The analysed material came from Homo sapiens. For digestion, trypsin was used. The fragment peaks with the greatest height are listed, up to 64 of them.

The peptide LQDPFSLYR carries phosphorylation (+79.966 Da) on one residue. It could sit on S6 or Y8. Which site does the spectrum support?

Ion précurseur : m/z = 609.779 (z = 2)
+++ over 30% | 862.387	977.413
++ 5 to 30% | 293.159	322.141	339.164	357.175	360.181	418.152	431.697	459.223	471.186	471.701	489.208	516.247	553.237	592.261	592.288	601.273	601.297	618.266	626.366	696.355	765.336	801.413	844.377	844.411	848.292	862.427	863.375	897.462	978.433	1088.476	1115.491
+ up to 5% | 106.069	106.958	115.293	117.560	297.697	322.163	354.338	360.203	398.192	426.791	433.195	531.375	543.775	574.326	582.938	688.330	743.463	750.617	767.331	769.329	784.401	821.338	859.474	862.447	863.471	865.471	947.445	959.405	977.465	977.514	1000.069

There is a fit between y2 at 418.152, b6 at 688.330 and b7 at 801.413 and Y8, and none between y2 at 418.152, b6 at 688.330 and b7 at 801.413 and S6. So it is Y8: LQDPFSLY(ph)R.

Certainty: confident
Labelled peaks:
y2	418.152
y4	618.266
y5	765.336
y6	862.387
y6^2	431.697
y7	977.413
y7^2	489.208
y8^2	553.237
b3	357.175
b5	601.297
b6	688.330
b7	801.413
y6-H2O	844.377
y7-H2O	959.405
b3-H2O	339.164
p-NH3^2	601.273